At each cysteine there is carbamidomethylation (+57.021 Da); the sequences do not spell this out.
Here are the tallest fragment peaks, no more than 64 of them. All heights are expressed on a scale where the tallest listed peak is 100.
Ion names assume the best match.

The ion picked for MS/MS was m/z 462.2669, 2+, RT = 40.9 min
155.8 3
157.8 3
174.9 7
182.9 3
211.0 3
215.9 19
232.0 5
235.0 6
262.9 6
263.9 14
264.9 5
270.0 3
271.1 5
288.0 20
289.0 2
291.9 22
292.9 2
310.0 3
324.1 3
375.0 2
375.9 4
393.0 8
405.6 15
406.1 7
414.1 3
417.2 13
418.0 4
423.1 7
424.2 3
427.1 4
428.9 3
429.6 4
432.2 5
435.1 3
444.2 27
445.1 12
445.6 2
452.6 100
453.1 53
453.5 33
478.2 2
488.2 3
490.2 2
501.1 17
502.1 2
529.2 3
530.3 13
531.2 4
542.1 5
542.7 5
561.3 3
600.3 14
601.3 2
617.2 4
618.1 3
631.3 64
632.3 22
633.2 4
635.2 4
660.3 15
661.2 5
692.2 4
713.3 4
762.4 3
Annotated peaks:
y1: 174.9
y2: 232.0
y4: 444.2
y5: 501.1
y6: 600.3
y7: 713.3
y8(2+): 405.6
b2: 211.0
b3: 324.1
b4: 423.1
b7: 692.2
y4-NH3: 427.1
parent-H2O(2+): 453.1
y5+i: 502.1
y6+i: 601.3
Sequences that fit:
* LPIVGPDGR - 99%
Bond coverage: 7 of 8; Observed mass: 922.519 Da; Stretches of unproven order: P6-D7

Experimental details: Sample species: Rhizobium cf. leguminosarum. The study examines how Rhizobium leguminosarum metabolises sulfoquinovose by comparing whole-cell proteomes of cultures grown with and without sulfoquinovose. Five biological replicates per growth condition were analysed by label-free quantification. Recorded for this sample: material: whole cell lysate; treatment: sulfoquinovose. Proteins were cut into peptides with trypsin. The peptide ions were fragmented by CID; the mass spectrometer was LTQ Orbitrap Elite. Expect fragment mass errors of up to 0.5 m/z.